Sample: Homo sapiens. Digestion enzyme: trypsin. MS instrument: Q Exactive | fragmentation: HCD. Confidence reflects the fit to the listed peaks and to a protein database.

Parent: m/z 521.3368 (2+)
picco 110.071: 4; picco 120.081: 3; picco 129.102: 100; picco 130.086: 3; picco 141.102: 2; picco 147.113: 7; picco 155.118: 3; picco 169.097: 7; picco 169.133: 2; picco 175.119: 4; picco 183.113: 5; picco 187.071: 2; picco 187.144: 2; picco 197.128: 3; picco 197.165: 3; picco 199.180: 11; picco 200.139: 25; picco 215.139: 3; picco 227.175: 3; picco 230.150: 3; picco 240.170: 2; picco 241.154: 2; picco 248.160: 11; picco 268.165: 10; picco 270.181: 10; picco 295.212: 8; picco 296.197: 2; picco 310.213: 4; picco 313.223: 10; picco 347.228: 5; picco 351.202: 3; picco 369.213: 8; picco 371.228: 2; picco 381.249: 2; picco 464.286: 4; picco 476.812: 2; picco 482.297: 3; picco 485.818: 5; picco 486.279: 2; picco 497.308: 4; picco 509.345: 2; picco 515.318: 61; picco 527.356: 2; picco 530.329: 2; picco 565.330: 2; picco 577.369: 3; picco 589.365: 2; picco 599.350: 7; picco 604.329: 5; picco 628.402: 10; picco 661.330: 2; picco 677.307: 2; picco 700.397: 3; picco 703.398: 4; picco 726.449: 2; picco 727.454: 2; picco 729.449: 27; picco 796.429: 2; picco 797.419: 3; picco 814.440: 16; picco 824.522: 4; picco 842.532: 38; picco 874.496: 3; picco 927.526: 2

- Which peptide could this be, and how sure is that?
  1) AKLTIPAVTK - 0.99

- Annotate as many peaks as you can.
  147.113: y1+ +K, 248.160: y2+ +T, 347.228: y3+ +V, 515.318: y5+ +PA, 628.402: y6+ +I, 729.449: y7+ +T, 842.532: y8+ +L, 485.818: y9++ +K, 200.139: b2+ +AK, 313.223: b3+ +L, 527.356: b5+ +TI, 129.102: y1-H2O+, 130.086: y1-NH3+, 230.150: y2-H2O+, 497.308: y5-H2O+, 824.522: y8-H2O+, 476.812: y9-H2O++, 183.113: b2-NH3+, 295.212: b3-H2O+, 296.197: b3-NH3+, 509.345: b5-H2O+, 141.102: int. PA-CO, 169.097: int. PA, 187.144: int. LT-CO, 197.128: int. LT-H2O, 215.139: int. LT, 268.165: int. PAV, 369.213: int. PAVT, 381.249: int. IPAV
Likely co-fragmented peptide: IINTPEVVR (2+), giving 175.119: y1+, 227.175: b2+, 599.350: y5+, 700.397: y6+, 814.440: y7+, 927.526: y8+